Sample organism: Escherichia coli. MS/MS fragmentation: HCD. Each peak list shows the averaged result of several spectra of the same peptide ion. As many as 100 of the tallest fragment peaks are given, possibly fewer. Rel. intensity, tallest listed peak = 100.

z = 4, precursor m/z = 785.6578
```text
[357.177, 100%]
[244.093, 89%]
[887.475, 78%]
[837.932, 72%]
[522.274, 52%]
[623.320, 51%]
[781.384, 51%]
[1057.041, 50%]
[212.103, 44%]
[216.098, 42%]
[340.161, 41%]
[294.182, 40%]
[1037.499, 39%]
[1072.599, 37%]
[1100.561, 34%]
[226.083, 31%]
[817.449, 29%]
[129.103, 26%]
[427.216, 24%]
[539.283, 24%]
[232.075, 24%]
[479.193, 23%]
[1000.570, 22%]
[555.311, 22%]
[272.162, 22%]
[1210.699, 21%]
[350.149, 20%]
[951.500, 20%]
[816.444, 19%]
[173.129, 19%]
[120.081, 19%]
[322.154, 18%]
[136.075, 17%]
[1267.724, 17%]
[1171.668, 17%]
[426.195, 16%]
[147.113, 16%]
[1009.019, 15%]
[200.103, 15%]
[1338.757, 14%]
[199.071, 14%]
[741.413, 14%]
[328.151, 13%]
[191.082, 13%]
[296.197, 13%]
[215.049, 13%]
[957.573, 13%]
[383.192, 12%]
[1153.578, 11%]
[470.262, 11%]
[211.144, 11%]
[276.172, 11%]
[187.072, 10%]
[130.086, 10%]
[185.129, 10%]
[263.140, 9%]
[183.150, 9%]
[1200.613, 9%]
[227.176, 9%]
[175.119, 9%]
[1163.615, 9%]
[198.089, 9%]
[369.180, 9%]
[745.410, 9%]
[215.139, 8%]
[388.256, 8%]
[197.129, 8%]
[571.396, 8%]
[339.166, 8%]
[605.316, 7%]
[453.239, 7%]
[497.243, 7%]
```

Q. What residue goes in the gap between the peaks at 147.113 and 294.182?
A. The residue matching the gap of 147.069 is phenylalanine (F), residue mass 147.068.

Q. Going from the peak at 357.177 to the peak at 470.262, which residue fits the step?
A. Peak-to-peak difference 113.085; matches leucine or isoleucine (L/I), residue mass 113.084.

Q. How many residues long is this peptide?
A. The peptide has 29 residues.

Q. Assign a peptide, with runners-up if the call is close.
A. NELLSLAAQSPNQVIGVRPN(+0.98)GLEDTPMFK (prob. 0.99)

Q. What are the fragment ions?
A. y1 (147.113); y2 (294.182); y4 (522.274); y5 (623.320); y9 (1037.499); y14++ (781.384); y15++ (837.932); y16++ (887.475); y17++ (951.500); y19++ (1057.041); y20++ (1100.561); b2 (244.093); b3 (357.177); b4 (470.262); b7 (741.413); y1-H2O (129.103); y1-NH3 (130.086); y2-H2O (276.172); y5-H2O (605.316); b2-H2O (226.083); b3-H2O (339.166); b4-NH3 (453.239); b5-H2O (539.283); a2 (216.098); internal LA (185.129); internal AQ (200.103); internal PN (212.103); internal LL (227.176); internal SLA (272.162); internal PNQ (340.161); internal PN(+0.98)GL (383.192); imm F (120.081)

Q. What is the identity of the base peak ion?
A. m/z 357.177 = b3; the first 3 residues (NEL), charge 1+.

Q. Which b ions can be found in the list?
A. b2, b3, b4 and b7.

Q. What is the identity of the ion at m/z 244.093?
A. What appears at m/z 244.093 is b2, namely the first 2 residues (NE), charge 1+.

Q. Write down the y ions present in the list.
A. y1, y2, y4, y5, y9, y14, y15, y16, y17, y19 and y20.